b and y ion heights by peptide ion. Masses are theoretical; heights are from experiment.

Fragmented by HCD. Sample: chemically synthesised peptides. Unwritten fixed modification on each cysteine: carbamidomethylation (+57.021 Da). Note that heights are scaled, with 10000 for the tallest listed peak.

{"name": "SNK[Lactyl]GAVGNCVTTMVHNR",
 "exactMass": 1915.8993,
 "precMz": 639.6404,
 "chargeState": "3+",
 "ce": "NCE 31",
 "mass_to_charge": [175.12,202.08,213.61,230.11,289.16,315.17,328.67,379.19,402.20,426.22,429.72,459.22,525.29,530.26,580.77,629.33,644.80,656.33,696.82,757.38,758.36,800.39,858.43,957.49,1117.52,1288.59],
 "rel_int": [1958,1522,276,550,2144,722,665,425,3071,6030,1215,812,2285,671,81,783,740,2053,181,3987,2168,236,10000,1628,144,305],
 "assignment": ["y1+","b2+","y3++","b4++","y2+","b6++","y5++","y6++","b3+","y3+","y7++","b4+","y4+","b5+","b11++","b6+","y11++","y5+","b13++","y6+","y14++","b8+","y7+","y8+","y9+","y11+"]}

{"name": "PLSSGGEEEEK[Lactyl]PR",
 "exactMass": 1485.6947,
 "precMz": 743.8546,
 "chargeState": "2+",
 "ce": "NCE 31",
 "mass_to_charge": [175.12,211.14,272.17,298.18,385.21,442.23,472.29,494.73,499.25,523.24,551.75,595.27,601.33,638.79,695.33,730.37,757.34,859.42,988.46,1015.42,1045.48,1102.50,1189.53,1215.54,1276.57,1312.59,1389.65],
 "rel_int": [1542,7085,2367,3572,1236,426,1643,147,300,47,35,168,1737,223,85,1594,121,1644,673,218,1909,3225,3301,41,10000,97,1812],
 "assignment": ["y1+","b2+","y2+","b3+","b4+","b5+","y3+","y7++","b6+","y8++","y9++","y10++","y4+","y11++","y12++","y5+","b8+","y6+","y7+","b10+","y8+","y9+","y10+","b11+","y11+","b12+","y12+"]}

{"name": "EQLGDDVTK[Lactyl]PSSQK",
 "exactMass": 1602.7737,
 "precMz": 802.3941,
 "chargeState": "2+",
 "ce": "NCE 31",
 "mass_to_charge": [147.11,275.17,362.20,371.19,428.21,449.24,531.28,543.24,546.29,665.31,746.40,757.34,847.45,858.38,946.52,1061.55,1176.57,1233.60,1329.62,1346.68],
 "rel_int": [5566,4067,2795,1093,1078,1664,1768,731,10000,75,1443,684,1213,4597,864,1498,1471,1801,493,1931],
 "assignment": ["y1+","y2+","y3+","b3+","b4+","y4+","y9++","b5+","y5+","b12++","y6+","b7+","y7+","b8+","y8+","y9+","y10+","y11+","b12+","y12+"]}

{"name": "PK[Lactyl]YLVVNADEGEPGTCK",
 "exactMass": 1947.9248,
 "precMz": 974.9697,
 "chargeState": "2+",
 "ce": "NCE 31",
 "mass_to_charge": [147.11,298.18,307.14,461.24,465.21,574.32,601.31,673.39,744.85,748.33,772.46,886.50,957.54,1072.57,1201.61,1258.63,1387.67],
 "rel_int": [529,10000,108,7119,360,5850,298,2671,83,459,667,300,54,100,275,47,119],
 "assignment": ["y1+","b2+","y2+","b3+","y4+","b4+","b10++","b5+","y14++","y7+","b6+","b7+","b8+","b9+","b10+","b11+","b12+"]}

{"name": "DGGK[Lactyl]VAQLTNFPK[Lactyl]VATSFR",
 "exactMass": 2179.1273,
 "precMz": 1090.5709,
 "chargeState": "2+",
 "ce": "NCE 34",
 "mass_to_charge": [175.12,230.08,409.22,430.19,510.27,529.26,581.30,600.30,680.37,977.54,1238.65,1339.70,1452.78,1580.84,1651.88],
 "rel_int": [8345,1909,1793,10000,2400,1969,6133,2087,2025,9082,3826,7354,3953,2043,2542],
 "assignment": ["y1+","b3+","y3+","b4+","y4+","b5+","y5+","b6+","y6+","y8+","y10+","y11+","y12+","y13+","y14+"]}

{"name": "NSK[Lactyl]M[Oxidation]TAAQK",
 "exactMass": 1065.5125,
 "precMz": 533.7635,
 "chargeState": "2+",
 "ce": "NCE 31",
 "mass_to_charge": [147.11,202.08,275.12,275.17,346.21,402.20,417.25,433.23,476.74,518.29,549.23,650.28,665.33,721.32,792.36,865.44,952.48],
 "rel_int": [6055,2123,135,2152,3562,3452,3352,3228,1984,4766,138,228,10000,243,248,2751,639],
 "assignment": ["y1+","b2+","b4++","y2+","y3+","b3+","y4+","y7++","y8++","y5+","b4+","b5+","y6+","b6+","b7+","y7+","y8+"]}